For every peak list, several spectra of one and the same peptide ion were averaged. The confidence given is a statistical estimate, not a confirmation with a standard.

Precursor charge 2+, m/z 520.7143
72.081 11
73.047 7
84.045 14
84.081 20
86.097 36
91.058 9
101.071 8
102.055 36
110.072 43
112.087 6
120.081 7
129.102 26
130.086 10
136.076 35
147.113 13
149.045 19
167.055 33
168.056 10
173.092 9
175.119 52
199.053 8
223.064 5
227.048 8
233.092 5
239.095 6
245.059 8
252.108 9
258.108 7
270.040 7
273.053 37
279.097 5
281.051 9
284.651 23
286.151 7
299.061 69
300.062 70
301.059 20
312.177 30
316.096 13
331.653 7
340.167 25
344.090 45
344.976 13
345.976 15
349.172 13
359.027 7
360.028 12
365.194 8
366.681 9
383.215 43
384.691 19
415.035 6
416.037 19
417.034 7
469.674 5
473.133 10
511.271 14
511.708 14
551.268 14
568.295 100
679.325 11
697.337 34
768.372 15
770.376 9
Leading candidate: C[Pyro-carbamidomethyl]EAEGQAHR
Assignment confidence: very strong
Modified residues: cyclised carbamidomethylation on C1
Theoretical neutral mass: 1039.4141 Da
Intensity explained: 52%
Bond coverage: 7 of 8
Protein: Glutamate synthase [NADPH] large chain (gltB, P09831)
Order not shown by the fragments: C1-E2
What each peak is:
y5	568.295
y1	175.119
b3	344.090
y3	383.215
immonium H	110.072
b2	273.053
immonium E	102.055
y6	697.337
y2	312.177
y6-H2O++	340.167
y5++	284.651
y7++	384.691
y7	768.372
y5-NH3	551.268
immonium E-H2O	84.045
prec-H2O++	511.708
y4	511.271
y6++	349.172
a3	316.096
y6-H2O	679.325
b4	473.133
immonium Q	101.071
a2	245.059
int AEG	258.108
immonium R-NH3	112.087

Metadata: The sample was obtained from Escherichia coli. The spectra were recorded with HCD fragmentation.